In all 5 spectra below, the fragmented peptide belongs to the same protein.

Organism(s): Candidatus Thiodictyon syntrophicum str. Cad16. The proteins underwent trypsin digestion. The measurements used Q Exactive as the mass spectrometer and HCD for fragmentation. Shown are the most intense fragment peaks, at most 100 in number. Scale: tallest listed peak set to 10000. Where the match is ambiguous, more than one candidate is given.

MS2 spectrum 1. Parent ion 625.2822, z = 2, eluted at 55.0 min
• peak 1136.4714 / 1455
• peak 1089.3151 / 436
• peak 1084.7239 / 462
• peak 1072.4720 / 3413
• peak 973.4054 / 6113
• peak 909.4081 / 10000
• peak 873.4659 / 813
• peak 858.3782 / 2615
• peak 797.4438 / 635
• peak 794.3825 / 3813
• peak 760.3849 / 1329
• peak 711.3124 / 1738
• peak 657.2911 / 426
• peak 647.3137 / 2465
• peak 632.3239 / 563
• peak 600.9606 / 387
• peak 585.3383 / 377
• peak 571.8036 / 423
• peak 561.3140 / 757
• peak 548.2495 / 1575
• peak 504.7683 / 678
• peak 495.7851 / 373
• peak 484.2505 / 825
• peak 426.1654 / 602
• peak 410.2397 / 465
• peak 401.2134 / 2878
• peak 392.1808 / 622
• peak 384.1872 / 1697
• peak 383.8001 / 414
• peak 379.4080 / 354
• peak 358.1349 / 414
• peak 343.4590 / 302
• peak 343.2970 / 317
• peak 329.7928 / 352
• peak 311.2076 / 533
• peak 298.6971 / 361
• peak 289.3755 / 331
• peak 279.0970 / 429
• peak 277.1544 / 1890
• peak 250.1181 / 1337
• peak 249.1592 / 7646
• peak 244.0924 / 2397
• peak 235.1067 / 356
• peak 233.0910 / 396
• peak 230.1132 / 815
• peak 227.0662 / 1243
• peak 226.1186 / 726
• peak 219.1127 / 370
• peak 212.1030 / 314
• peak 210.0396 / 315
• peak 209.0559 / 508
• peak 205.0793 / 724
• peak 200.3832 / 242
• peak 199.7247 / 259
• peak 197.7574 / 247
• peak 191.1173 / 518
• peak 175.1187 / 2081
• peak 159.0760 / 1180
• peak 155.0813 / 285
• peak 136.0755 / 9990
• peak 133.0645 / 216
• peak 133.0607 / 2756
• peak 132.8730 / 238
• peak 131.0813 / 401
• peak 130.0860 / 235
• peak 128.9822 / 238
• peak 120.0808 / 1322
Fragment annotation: {"120.0808": "immonium F", "136.0755": "immonium Y", "175.1187": "y1", "249.1592": "a2", "277.1544": "b2", "279.0970": "internal YD", "384.1872": "y3-17", "392.1808": "b3", "401.2134": "y3", "426.1654": "internal YDF", "484.2505": "y4-64", "548.2495": "y4", "647.3137": "y5-64", "711.3124": "y5", "794.3825": "y6-64", "858.3782": "y6", "909.4081": "y7-64", "973.4054": "y7", "1072.4720": "y8-64", "1136.4714": "y8"}
Call: IYDFYM(ox)PER (99%)

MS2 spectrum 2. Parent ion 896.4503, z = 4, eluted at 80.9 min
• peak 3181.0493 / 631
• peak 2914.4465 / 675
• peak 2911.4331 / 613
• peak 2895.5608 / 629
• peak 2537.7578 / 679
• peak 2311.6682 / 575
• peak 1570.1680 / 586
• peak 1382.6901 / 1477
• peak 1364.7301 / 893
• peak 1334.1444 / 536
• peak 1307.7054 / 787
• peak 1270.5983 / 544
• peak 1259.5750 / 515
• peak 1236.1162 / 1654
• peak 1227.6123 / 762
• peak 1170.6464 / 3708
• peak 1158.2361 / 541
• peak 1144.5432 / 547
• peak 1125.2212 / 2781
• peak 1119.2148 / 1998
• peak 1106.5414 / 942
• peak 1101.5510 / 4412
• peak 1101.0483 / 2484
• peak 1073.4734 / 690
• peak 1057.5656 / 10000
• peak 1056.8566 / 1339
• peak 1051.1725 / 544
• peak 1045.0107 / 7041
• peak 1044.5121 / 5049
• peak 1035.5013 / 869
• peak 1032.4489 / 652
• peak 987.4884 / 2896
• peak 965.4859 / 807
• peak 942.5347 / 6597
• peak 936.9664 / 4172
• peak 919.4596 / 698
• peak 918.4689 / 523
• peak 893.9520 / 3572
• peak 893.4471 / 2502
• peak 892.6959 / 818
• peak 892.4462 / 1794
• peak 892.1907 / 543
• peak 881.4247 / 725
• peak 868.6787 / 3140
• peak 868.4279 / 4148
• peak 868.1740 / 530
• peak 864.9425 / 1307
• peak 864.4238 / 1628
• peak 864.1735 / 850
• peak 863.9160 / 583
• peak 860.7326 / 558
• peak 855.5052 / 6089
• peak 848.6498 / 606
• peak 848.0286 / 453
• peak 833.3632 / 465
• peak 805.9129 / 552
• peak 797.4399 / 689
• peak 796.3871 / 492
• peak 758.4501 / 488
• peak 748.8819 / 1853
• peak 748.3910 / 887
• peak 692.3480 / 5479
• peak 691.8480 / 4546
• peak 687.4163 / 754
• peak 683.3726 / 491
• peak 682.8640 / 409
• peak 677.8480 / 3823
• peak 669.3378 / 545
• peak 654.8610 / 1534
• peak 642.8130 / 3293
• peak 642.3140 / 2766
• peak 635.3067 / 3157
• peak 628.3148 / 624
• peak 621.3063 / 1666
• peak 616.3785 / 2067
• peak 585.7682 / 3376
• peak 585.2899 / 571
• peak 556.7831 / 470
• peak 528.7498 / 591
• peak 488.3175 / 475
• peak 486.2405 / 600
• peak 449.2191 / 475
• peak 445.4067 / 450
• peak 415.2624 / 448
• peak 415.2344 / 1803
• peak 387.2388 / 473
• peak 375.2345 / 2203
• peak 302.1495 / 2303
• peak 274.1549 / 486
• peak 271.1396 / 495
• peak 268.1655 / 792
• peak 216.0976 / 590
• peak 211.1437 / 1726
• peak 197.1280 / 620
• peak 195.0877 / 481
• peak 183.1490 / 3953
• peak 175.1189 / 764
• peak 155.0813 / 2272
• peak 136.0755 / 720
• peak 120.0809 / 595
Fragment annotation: {"120.0809": "immonium F", "136.0755": "immonium Y", "155.0813": "internal PG", "175.1189": "y1", "183.1490": "a2", "195.0877": "internal GH", "211.1437": "b2", "216.0976": "internal NT", "268.1655": "b3", "271.1396": "internal GNV", "302.1495": "internal PGF", "375.2345": "y3", "387.2388": "a4", "415.2344": "b4", "449.2191": "internal PGFF", "488.3175": "y4", "556.7831": "b10^2+", "585.2899": "b11^2+", "616.3785": "y6", "642.3140": "b12^2+", "642.8130": "b12^2+ 13C", "682.8640": "y14^2+", "687.4163": "y7", "691.8480": "b13^2+", "692.3480": "b13^2+ 13C", "748.3910": "b14^2+", "758.4501": "y8", "855.5052": "y9", "864.9425": "y18^2+", "868.1740": "y35^4+", "892.1907": "p-17^4+", "892.4462": "p-17^4+ 13C", "892.6959": "p-17^4+ 13C2", "893.4471": "y19^2+", "893.9520": "y19^2+ 13C", "918.4689": "b8", "919.4596": "b18-17^2+", "936.9664": "y20^2+", "942.5347": "y10", "987.4884": "y21^2+", "1035.5013": "y22-18^2+", "1044.5121": "y22^2+", "1045.0107": "y22^2+ 13C", "1056.8566": "y32^3+", "1057.5656": "y11", "1101.0483": "y23^2+", "1101.5510": "y23^2+ 13C", "1170.6464": "y12", "1227.6123": "y26-17^2+", "1236.1162": "y26^2+", "1307.7054": "y13", "1364.7301": "y14", "1382.6901": "b13"}
Call: LPGFFENLGHGNVINTSGGGSYGHIDSPAAGAISLR (99%)

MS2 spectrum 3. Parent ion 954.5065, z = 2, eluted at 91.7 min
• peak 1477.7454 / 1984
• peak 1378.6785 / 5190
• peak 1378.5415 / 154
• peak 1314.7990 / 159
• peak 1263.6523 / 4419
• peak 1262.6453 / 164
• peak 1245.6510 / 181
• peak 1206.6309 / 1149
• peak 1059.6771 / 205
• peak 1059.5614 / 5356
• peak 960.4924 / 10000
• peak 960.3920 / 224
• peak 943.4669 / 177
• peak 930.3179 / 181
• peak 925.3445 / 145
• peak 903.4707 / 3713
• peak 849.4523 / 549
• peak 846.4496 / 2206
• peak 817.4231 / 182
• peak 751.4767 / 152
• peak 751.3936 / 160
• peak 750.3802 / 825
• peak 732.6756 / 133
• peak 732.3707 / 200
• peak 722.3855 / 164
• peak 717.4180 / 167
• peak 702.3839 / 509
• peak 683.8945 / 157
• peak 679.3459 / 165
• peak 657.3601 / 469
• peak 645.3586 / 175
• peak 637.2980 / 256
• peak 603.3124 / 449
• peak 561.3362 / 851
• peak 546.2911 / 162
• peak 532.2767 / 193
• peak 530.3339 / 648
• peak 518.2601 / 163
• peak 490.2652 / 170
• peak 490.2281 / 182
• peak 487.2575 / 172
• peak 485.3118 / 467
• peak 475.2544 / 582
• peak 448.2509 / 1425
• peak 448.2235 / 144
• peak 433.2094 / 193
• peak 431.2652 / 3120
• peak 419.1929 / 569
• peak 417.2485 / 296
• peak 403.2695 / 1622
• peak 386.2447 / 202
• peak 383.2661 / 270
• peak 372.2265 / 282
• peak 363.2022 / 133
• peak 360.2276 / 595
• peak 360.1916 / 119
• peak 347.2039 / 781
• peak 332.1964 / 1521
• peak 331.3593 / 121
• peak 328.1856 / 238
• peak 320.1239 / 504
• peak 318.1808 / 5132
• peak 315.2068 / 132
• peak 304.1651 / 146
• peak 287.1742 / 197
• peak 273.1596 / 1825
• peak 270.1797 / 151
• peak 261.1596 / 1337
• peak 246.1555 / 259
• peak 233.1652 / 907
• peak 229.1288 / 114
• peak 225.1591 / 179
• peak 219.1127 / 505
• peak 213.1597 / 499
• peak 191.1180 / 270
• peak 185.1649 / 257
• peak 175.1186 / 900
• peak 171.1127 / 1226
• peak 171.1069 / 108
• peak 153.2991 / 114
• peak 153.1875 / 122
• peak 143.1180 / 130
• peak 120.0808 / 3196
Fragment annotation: {"120.0808": "immonium F", "143.1180": "a2", "171.1127": "b2", "175.1186": "y1", "185.1649": "internal LV-28", "191.1180": "internal AF-28", "213.1597": "internal LV", "219.1127": "internal AF", "229.1288": "y2-17", "233.1652": "internal FL-28", "246.1555": "y2", "261.1596": "internal FL", "304.1651": "internal GFV", "318.1808": "b3", "320.1239": "internal DGF", "328.1856": "internal LVD", "332.1964": "internal AFL", "347.2039": "y3", "360.2276": "internal FLV", "403.2695": "a4", "419.1929": "internal VDGF", "431.2652": "b4", "448.2509": "y4", "475.2544": "internal FLVD", "530.3339": "b5", "561.3362": "y5", "645.3586": "b6", "702.3839": "b7", "732.3707": "y7-17", "846.4496": "y8", "849.4523": "b8", "903.4707": "y9", "943.4669": "y10-17", "960.4924": "y10", "1059.5614": "y11", "1206.6309": "y12", "1245.6510": "y13-18", "1263.6523": "y13", "1378.6785": "y14", "1477.7454": "y15"}
Call: VAFLVDGFVGGPGMITTAR (99%)

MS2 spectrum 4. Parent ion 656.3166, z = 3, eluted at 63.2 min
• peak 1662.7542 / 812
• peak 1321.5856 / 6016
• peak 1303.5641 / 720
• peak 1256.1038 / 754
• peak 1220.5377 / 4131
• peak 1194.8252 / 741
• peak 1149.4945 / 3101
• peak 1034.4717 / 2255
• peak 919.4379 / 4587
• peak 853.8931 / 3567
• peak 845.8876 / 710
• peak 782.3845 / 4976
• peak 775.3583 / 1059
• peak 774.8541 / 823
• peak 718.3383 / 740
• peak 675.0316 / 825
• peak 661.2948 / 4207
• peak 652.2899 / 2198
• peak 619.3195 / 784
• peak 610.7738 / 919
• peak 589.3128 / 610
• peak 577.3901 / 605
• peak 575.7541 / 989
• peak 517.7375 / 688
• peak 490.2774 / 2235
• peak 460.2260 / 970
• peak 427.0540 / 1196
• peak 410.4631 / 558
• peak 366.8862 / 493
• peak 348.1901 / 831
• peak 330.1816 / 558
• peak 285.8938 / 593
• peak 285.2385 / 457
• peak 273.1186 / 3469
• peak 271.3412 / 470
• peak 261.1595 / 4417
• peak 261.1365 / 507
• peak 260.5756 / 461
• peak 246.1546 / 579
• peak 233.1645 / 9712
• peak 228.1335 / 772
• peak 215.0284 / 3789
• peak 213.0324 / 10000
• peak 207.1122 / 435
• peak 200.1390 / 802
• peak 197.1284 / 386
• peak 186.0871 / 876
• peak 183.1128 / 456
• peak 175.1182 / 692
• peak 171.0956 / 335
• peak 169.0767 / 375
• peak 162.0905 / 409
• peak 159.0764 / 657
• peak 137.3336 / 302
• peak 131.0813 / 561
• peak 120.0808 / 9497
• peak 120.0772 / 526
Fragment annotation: {"120.0808": "immonium F", "131.0813": "internal SA-28", "159.0764": "internal SA", "175.1182": "y1", "186.0871": "internal AN", "200.1390": "internal NI-28", "228.1335": "internal NI", "233.1645": "a2", "246.1546": "y2", "261.1595": "b2", "273.1186": "internal SAN", "330.1816": "b3-18", "348.1901": "b3", "460.2260": "y7^2+", "490.2774": "y4", "517.7375": "y8^2+", "610.7738": "y10^2+", "619.3195": "y5", "652.2899": "y11-18^2+", "661.2948": "y11^2+", "774.8541": "y13^2+", "775.3583": "y13^2+ 13C", "782.3845": "y6", "853.8931": "y15^2+", "919.4379": "y7", "1034.4717": "y8", "1149.4945": "y9", "1220.5377": "y10", "1303.5641": "y11-18", "1321.5856": "y11"}
Call: IFSANITADDHYEMLAR (99%)

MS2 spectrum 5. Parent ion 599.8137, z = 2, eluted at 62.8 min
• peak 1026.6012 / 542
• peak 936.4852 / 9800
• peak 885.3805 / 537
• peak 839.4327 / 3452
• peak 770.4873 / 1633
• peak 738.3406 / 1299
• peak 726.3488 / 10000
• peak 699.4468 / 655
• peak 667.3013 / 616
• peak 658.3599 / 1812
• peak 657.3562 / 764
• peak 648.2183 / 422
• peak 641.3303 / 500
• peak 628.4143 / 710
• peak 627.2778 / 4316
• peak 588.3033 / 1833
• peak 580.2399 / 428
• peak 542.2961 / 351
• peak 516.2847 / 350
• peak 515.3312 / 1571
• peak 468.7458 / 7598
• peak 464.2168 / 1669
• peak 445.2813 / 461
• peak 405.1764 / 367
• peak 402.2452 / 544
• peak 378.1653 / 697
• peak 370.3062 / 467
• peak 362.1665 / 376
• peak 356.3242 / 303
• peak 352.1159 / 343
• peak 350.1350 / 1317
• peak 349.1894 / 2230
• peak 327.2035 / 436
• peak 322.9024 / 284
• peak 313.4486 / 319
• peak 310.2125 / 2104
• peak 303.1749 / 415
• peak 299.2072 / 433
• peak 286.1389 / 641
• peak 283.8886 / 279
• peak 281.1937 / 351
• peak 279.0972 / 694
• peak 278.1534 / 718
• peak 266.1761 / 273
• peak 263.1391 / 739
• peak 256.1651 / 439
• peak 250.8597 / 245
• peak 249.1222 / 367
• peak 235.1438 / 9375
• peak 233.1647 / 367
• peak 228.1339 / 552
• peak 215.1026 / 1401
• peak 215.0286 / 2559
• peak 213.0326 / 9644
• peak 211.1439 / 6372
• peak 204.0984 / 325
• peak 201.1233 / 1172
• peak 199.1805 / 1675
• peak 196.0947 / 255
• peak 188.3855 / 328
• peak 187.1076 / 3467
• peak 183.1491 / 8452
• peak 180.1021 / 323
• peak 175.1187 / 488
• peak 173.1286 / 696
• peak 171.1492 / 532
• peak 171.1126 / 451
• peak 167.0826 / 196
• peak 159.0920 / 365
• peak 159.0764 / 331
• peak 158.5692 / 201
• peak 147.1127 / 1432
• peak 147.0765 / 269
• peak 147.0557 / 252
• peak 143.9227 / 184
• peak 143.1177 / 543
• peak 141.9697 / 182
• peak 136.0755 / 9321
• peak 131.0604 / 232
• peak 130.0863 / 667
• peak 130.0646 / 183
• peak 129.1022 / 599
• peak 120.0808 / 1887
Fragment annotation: {"129.1022": "y1-18", "130.0863": "y1-17", "136.0755": "immonium Y", "147.1127": "y1", "183.1491": "internal PL-28", "211.1439": "internal PL", "235.1438": "a2", "263.1391": "b2", "278.1534": "y2", "279.0972": "internal YD", "310.2125": "internal PLV", "349.1894": "y3", "350.1350": "internal YDA", "378.1653": "internal VYD", "464.2168": "y4", "468.7458": "y8^2+", "588.3033": "internal PLVYD", "627.2778": "y5", "726.3488": "y6", "839.4327": "y7", "936.4852": "y8"}
Call: VYPLVYDAMK (99%)

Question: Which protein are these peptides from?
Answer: Ribulose bisphosphate carboxylase (cbbM, H9ZYN0).

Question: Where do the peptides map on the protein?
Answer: IYDFYMPER (125-133), VYPLVYDAMK (209-218), IFSANITADDHYEMLAR (229-245), VAFLVDGFVGGPGMITTAR (260-278), LPGFFENLGHGNVINTSGGGSYGHIDSPAAGAISLR (378-413).

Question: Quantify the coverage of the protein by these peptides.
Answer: A total of 91 of 464 residues (20%).